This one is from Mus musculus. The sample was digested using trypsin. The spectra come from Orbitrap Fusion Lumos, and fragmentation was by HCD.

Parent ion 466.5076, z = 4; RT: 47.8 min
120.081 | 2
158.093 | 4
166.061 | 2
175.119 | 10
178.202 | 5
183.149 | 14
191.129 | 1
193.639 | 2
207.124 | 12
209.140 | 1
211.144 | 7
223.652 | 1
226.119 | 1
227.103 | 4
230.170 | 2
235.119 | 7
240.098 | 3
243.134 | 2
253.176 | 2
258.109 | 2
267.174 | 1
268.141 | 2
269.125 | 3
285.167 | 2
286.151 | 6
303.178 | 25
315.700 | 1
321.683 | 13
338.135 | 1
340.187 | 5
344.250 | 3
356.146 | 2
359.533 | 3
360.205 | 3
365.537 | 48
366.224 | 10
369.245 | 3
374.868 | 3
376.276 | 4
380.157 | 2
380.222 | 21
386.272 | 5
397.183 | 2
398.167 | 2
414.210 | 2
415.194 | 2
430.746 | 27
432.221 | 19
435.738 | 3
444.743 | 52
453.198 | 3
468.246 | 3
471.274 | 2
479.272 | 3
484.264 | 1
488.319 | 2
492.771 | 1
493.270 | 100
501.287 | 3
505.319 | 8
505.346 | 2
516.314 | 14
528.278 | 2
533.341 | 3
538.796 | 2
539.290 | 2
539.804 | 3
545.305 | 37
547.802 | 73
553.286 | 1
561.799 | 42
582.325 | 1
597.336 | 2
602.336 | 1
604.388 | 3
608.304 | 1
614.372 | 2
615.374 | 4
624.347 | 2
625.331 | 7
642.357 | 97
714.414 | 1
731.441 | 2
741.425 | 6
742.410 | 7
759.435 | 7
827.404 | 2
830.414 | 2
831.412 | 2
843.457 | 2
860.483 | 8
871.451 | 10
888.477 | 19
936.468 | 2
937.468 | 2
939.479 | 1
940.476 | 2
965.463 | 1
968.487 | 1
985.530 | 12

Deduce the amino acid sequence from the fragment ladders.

The 4+ precursor ion, m/z 466.5076, has neutral mass 1862.001 Da.

y fragments, read from the C-terminus, starting with one water and one proton (19.018):
y1 175.119: +156.101 = R
y2 303.178: +128.059 = Q
y3 432.221: +129.043 = E
y4 545.305: +113.084 = L/I
y5 642.357: +97.052 = P
y6 741.425: +99.068 = V
From the last y ion up to MH+: 1121.58 = an unresolved gap

Stepping through the b ions from the N-terminus, beginning from a proton (1.007):
b1 386.272: +385.265 = R with the terminal +229.16
b2 533.341: +147.069 = F
b4 759.435: +226.094 = perhaps E + P (order unknown)
b5 888.477: +129.042 = E
b6 985.530: +97.053 = P

Given the precursor mass, the b ion at 985.530 and the y ion at 741.425 break bonds that are 137.06 apart: H

Sequence with mass gaps: (+229.16)-RF(226.094 Da)EPHVPLEQR. L stands for leucine or isoleucine, which have the same mass.

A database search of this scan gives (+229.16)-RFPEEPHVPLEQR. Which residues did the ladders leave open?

- PE: calculated 226.095, observed 226.094
Peptide mass: 1862.000 Da (calculated).

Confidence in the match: 0.99
Annotation: {"y1": 175.119, "y2": 303.178, "y3": 432.221, "y4": 545.305, "y5": 642.357, "y5 2+": 321.683, "y6": 741.425, "b1": 386.272, "b1 2+": 193.639, "b2": 533.341, "b2 2+": 267.174, "b3 2+": 315.700, "b4": 759.435, "b4 2+": 380.222, "b5": 888.477, "b5 2+": 444.743, "b6": 985.530, "b6 2+": 493.270, "b7 2+": 561.799, "b7 3+": 374.868, "y1-NH3": 158.093, "y2-H2O": 285.167, "y2-NH3": 286.151, "y3-H2O": 414.210, "y3-NH3": 415.194, "y4-NH3": 528.278, "y5-H2O": 624.347, "y5-NH3": 625.331, "y7-H2O": 860.483, "y7-H2O 2+": 430.746, "y8-H2O 2+": 479.272, "y10-H2O 2+": 608.304, "b2-NH3": 516.314, "b4-NH3": 742.410, "b5-NH3": 871.451, "b5-H2O 2+": 435.738, "b6-H2O 2+": 484.264, "b7-NH3 2+": 553.286, "a2": 505.346, "a4": 731.441, "internal PL-CO": 183.149, "internal PH-CO": 207.124, "internal PL": 211.144, "internal PE": 227.103, "internal PH": 235.119, "internal EQ-H2O": 240.098, "internal LE": 243.134, "internal EQ": 258.109, "internal PEE-H2O": 338.135, "internal PLE": 340.187, "internal PEE": 356.146, "internal PEEP": 453.198, "internal PLEQ": 468.246, "imm(F)": 120.081, "tag ion": 230.170}